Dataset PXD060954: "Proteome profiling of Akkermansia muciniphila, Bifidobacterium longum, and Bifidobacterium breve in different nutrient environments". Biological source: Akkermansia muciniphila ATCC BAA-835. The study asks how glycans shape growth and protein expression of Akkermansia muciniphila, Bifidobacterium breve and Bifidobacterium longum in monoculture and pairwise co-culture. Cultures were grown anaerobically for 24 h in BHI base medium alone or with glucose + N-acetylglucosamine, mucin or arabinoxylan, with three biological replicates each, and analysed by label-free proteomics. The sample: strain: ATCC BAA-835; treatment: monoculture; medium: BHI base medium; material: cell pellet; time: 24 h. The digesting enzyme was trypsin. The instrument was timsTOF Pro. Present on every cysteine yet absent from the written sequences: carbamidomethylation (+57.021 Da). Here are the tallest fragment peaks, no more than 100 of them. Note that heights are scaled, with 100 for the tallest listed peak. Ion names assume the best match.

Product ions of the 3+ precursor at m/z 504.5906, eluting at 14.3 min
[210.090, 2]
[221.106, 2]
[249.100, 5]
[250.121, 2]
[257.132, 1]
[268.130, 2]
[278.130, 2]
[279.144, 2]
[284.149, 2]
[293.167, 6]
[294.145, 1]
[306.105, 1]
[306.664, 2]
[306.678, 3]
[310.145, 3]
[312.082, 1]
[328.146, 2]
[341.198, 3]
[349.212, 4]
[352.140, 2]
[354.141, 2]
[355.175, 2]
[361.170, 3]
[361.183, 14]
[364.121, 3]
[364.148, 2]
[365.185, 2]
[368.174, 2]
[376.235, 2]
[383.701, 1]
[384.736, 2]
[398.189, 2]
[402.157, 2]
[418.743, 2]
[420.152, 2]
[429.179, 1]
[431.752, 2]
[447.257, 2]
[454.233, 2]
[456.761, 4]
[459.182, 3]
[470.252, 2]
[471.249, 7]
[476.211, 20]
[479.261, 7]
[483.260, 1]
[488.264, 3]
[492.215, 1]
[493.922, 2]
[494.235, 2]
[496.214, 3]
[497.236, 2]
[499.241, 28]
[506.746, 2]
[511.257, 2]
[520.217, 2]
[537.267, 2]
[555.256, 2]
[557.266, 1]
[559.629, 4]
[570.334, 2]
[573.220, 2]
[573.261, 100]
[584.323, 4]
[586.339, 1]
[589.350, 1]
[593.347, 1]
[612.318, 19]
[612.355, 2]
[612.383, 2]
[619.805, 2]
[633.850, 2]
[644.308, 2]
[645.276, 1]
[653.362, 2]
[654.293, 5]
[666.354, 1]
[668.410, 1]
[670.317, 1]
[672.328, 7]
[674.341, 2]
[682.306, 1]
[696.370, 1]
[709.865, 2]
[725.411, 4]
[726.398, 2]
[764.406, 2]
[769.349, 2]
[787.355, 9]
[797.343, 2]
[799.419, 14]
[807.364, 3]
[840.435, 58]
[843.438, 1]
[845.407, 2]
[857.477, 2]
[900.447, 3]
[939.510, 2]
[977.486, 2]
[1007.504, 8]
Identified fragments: 361.183 y3 +GER, 476.211 y4 +D, 573.261 y5 +P, 672.328 y6 +V, 787.355 y7 +D, 900.447 y8 +L, 249.100 b2 +(pyro)-EH, 499.241 b4 +IH, 250.121 b4++, 612.318 b5 +I, 306.664 b5++, 725.411 b6 +L, 840.435 b7 +D, 939.510 b8 +V, 470.252 b8++, 459.182 y4-NH3, 555.256 y5-H2O, 278.130 y5-H2O++, 769.349 y7-H2O, 221.106 a2, 471.249 a4, 479.261 internal-HILD
First choice: (pyro)-EHIHILDVPDGER
ID confidence: about even
Competing matches: (pyro)-EHIHLLDVPDGER [less likely]
The sequence fits with Ile and with Leu.